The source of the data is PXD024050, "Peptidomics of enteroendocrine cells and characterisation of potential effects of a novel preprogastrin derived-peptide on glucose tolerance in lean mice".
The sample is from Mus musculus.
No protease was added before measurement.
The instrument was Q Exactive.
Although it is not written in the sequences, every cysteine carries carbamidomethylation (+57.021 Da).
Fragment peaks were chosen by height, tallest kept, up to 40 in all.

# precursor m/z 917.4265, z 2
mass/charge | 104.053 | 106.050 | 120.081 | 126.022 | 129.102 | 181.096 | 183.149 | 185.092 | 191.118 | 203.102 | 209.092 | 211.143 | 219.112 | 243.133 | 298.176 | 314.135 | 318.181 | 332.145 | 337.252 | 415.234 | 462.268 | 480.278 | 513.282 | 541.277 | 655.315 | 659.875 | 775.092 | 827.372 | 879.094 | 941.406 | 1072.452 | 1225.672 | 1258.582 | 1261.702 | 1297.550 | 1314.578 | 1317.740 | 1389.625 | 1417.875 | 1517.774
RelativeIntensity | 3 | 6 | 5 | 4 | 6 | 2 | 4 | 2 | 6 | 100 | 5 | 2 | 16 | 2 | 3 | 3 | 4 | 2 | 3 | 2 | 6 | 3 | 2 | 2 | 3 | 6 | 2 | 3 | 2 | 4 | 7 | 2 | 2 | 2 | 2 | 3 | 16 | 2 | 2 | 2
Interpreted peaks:
- 106.05: y1
- 203.10: y2
- 332.15: y3
- 219.11: b2
- 318.18: b3
- 415.23: b4
- 1258.58: b12
- 1389.63: b13
- 185.09: y2-H2O
- 314.14: y3-H2O
- 191.12: a2
- 183.15: internal PI-CO
- 211.14: internal PI
- 243.13: internal LE
- 298.18: internal PIS
- 541.28: internal PISGW
- 655.32: internal PISGWN
- 104.05: imm M
- 120.08: imm F
Match: AFVPISGWNGDNMLEPS [99%]
Mods: none | Formula: C82H120N20O26S | Mass error: -1.0 ppm | Bond coverage: 8 of 16 | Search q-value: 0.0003 | Measured neutral mass: 1832.838 Da